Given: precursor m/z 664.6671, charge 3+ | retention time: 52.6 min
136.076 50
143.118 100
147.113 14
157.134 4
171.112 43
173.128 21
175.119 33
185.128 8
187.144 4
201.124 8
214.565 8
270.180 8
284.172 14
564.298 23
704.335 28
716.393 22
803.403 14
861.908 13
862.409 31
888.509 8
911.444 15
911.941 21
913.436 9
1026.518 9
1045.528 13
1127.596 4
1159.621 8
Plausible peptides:
  GIVAEGRDDLYVSDAFHK - 0.90
PTMs: none; Molecular formula: C88H134N24O29; Calculated monoisotopic mass: 1990.9749 Da; Mass error: +2.3 ppm; Matched intensity: 63%; Bonds covered: 8 of 17; Source protein: Antithrombin-III (SERPINC1, P01008); Protein positions: 385-402; Species: Homo sapiens; Precursor neutral mass: 1990.979 Da; Residues whose order the peaks leave open: G1-I2, A4-D9, S13-F16
Annotation:
- Y immonium, 136.076
- a2, 143.118
- y1, 147.113
- b2, 171.112
- b3, 270.180
- y2, 284.172
- y6, 704.335
- y7, 803.403
- y15(2+), 861.908
- y16(2+), 911.444
- y16(2+) M+1, 911.941
- b9, 913.436
- b10, 1026.518

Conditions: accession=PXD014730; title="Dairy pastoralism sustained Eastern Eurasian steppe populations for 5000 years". Organism of origin: Homo sapiens. The sample: material: dental calculus; extract: demineralized, SP3 protein extraction. The proteins were cleaved with trypsin. The measurements were made on Q Exactive.